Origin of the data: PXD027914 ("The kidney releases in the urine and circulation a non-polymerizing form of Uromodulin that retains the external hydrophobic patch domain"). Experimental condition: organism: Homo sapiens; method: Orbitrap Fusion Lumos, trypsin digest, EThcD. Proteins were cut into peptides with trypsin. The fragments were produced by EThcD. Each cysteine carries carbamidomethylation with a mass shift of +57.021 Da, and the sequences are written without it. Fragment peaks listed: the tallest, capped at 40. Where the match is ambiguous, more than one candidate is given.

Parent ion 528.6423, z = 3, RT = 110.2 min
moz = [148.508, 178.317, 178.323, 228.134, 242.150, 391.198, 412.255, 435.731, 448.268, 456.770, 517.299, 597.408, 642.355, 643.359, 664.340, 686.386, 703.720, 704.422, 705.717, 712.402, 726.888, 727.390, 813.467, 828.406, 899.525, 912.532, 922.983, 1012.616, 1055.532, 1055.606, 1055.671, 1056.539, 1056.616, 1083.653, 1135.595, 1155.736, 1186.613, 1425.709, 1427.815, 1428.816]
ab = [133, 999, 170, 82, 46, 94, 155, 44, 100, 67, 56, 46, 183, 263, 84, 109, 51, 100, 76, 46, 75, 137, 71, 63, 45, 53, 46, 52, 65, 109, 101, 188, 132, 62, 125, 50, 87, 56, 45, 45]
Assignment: VLAAIREELAELTR - tentative, 60%
Neutral mass: 1582.905 Da
Fragment ions:
642.36,y11-NH3++
686.39,z6+
899.53,c8+
1012.62,c9+
1083.65,c10+